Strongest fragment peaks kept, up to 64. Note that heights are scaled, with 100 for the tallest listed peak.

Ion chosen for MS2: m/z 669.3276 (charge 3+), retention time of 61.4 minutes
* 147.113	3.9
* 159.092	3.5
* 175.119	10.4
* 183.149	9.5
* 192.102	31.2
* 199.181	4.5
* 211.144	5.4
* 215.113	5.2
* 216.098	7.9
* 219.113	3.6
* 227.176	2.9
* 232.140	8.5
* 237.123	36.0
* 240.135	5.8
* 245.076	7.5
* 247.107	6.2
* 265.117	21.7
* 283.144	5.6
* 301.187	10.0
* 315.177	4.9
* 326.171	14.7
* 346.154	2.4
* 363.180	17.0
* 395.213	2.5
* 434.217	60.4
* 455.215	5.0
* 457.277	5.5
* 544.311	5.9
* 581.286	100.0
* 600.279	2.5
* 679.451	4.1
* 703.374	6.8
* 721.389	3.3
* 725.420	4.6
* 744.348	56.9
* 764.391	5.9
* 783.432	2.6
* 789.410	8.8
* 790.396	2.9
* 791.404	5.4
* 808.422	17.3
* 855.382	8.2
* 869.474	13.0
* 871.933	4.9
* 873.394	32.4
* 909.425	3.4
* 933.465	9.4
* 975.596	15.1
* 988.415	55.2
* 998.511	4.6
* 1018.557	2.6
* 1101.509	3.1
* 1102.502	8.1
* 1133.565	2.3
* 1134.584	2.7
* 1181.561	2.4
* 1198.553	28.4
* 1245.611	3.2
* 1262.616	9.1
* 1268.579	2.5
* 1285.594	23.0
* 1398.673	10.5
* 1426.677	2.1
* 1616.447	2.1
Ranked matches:
1. YTSQKLSPLDEYFAMGR	almost certain
Modifications: none | Calculated mass: 2004.9615 Da | Precursor error: -0.3 ppm | Neutral mass: 2004.961 Da
Matched peaks:
y1: 175.119
int PL-CO: 183.149
int PL: 211.144
y2-NH3: 215.113
int SQ: 216.098
int FA: 219.113
y2: 232.140
a2: 237.123
int DE: 245.076
b2-H2O: 247.107
b2: 265.117
int PLD: 326.171
y3-NH3: 346.154
y3: 363.180
y4: 434.217
int PLDE: 455.215
int SQKL: 457.277
y5: 581.286
b6-H2O: 703.374
b6: 721.389
y6: 744.348
b7-H2O: 790.396
b7: 808.422
y7-H2O: 855.382
y7: 873.394
y8: 988.415
b9: 1018.557
y9: 1101.509
y10: 1198.553
b11-NH3: 1245.611
b11: 1262.616
y11: 1285.594
y12: 1398.673

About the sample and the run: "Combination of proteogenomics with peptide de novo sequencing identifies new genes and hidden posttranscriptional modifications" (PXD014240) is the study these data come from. Species sampled: Sordaria macrospora. Protein cleavage by trypsin.